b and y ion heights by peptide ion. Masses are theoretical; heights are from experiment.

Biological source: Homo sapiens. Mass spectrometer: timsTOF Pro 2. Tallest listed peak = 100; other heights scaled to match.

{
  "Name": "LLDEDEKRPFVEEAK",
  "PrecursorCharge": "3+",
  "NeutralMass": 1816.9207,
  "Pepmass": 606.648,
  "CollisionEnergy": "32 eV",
  "peaks": [[552.314, 100, "y9++"], [218.150, 92, "y2"], [616.835, 91, "y10++"], [796.384, 80, "y13++"], [586.272, 79, "b5"], [852.926, 74, "y14++"], [342.202, 72, "b3"], [819.425, 63, "y7"], [836.415, 60, "b14++"], [738.870, 53, "y12++"], [999.511, 51, "b8"], [347.193, 50, "y3"], [674.349, 49, "y11++"], [800.896, 49, "b13++"], [471.245, 46, "b4"], [575.304, 45, "y5"], [975.526, 38, "y8"], [500.259, 37, "b8++"], [736.375, 34, "b12++"], [1347.690, 23, "y11"], [476.235, 10, "y4"]]
}

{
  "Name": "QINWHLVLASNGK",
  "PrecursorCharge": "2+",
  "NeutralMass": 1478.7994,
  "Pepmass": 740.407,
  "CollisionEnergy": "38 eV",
  "peaks": [[938.542, 100, "y9"], [792.415, 99, "b6"], [318.177, 80, "y3"], [1238.664, 67, "y11"], [1075.605, 50, "b9"], [405.209, 48, "y4"], [801.483, 47, "y8"], [1333.701, 44, "b12"], [891.484, 36, "b7"], [1004.568, 33, "b8"], [1276.680, 28, "b11"], [542.272, 21, "b4"]]
}

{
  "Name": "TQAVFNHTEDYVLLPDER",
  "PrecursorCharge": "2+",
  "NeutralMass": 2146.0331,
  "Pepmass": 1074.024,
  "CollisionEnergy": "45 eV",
  "peaks": [[304.162, 100, "y2"], [547.287, 85, "b5"], [841.478, 80, "y7"], [899.437, 70, "b8"], [629.325, 69, "y5"], [661.330, 65, "b6"], [798.389, 7, "b7"]]
}

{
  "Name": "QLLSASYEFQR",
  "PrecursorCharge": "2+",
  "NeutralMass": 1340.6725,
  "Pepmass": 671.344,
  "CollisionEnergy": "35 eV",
  "peaks": [[242.150, 100, "b2"], [355.234, 84, "b3"], [900.421, 72, "y7"], [987.453, 71, "y8"], [450.246, 52, "y3"], [829.384, 49, "y6"], [742.352, 49, "y5"], [513.303, 48, "b5"], [1213.621, 43, "y10"], [1100.537, 40, "y9"], [579.289, 28, "y4"]]
}

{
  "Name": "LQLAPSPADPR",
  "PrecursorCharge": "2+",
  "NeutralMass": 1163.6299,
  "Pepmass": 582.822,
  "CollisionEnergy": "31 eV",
  "peaks": [[739.373, 100, "y7"], [387.199, 67, "y3"], [810.410, 41, "y8"], [555.289, 39, "y5"], [426.271, 31, "b4"], [923.495, 25, "y9"]]
}

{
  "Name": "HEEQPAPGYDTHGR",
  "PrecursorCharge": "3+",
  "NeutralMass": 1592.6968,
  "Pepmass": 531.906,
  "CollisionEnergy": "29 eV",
  "peaks": [[311.135, 100, "b5++"], [374.672, 98, "y6++"], [524.210, 77, "b4"], [470.247, 75, "y4"], [451.709, 72, "y8++"], [621.263, 70, "b5"], [403.183, 70, "y7++"], [585.274, 70, "y5"], [692.300, 59, "b6"], [805.359, 50, "y7"], [748.337, 45, "y6"], [902.411, 35, "y8"]]
}

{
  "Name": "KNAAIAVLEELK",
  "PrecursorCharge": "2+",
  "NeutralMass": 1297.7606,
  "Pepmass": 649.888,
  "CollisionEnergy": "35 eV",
  "peaks": [[910.536, 100, "b9"], [260.197, 69, "y2"], [1056.630, 66, "y10"], [498.303, 57, "b5"], [1039.578, 44, "b10"], [385.219, 43, "b4"], [668.409, 39, "b7"], [801.472, 38, "y7"], [518.282, 36, "y4"], [985.593, 31, "y9"], [730.435, 28, "y6"], [914.556, 27, "y8"], [1170.673, 27, "y11"], [1152.662, 26, "b11"], [631.366, 25, "y5"], [781.493, 23, "b8"], [389.239, 20, "y3"]]
}

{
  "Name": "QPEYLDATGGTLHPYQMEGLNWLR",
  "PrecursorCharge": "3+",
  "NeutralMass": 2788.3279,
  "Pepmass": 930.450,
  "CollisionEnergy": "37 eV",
  "peaks": [[886.418, 100, "b16++"], [1101.512, 88, "b20++"], [573.790, 77, "y9++"], [907.954, 75, "y15++"], [986.989, 74, "y17++"], [703.848, 63, "y11++"], [1018.514, 57, "y8"], [1136.563, 52, "y20++"], [887.473, 48, "y7"], [1080.021, 47, "y19++"], [631.309, 42, "b5"], [355.161, 38, "b3"], [936.465, 35, "y16++"], [1158.534, 5, "b21++"]]
}

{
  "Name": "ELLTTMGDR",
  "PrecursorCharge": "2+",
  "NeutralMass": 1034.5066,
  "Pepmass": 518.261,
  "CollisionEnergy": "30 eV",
  "peaks": [[680.303, 100, "y6"], [579.255, 46, "y5"], [793.387, 40, "y7"], [347.167, 26, "y3"], [478.208, 19, "y4"], [356.218, 15, "b3"], [243.134, 10, "b2"], [457.266, 8, "b4"], [906.471, 2, "y8"]]
}

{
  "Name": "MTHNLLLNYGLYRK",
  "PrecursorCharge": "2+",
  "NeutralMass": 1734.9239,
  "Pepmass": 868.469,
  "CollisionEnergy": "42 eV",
  "peaks": [[597.281, 100, "b5"], [823.449, 86, "b7"], [303.214, 83, "y2"], [484.197, 73, "b4"], [370.154, 68, "b3"], [710.365, 68, "b6"], [799.446, 54, "y6"], [1139.657, 43, "y9"], [913.489, 35, "y7"], [1366.784, 34, "y11"], [1433.725, 27, "b12"], [1026.573, 21, "y8"], [937.492, 10, "b8"]]
}